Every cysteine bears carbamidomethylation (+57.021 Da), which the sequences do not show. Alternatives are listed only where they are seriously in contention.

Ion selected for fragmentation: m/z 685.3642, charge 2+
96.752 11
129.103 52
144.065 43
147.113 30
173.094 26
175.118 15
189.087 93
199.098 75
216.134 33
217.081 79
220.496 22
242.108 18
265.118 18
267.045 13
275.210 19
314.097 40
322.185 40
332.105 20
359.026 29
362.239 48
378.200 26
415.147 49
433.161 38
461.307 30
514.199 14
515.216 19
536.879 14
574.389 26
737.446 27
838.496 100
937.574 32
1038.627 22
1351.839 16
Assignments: 147.113 y1, 275.210 y2, 362.239 y3, 461.307 y4, 574.389 y5, 737.446 y6, 838.496 y7, 937.574 y8, 1038.627 y9, 217.081 b2, 332.105 b3, 433.161 b4, 129.103 y1-18, 314.097 b3-18, 415.147 b4-18, 189.087 a2, 216.134 int SK, 265.118 int TY, 378.200 int TYL
Call: DTDTVTYLVSKK, probability 0.99
Mods: none | Elemental formula: C60H100N14O22 | Explained intensity: 69% | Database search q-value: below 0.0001 | Protein match: Small ribosomal subunit protein bS1 (rpsA, Q8CWR9) | Organism: Streptococcus pneumoniae | Precursor neutral mass: 1368.714 Da

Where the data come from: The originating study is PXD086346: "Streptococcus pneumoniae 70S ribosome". Sample origin: Streptococcus pneumoniae TIGR4. Conditions of this sample: strain: TIGR4; material: purified 70S ribosome; extract: in-gel trypsin digest, three gel slices. The enzyme used for digestion was trypsin. Instrument for these spectra: Q Exactive HF.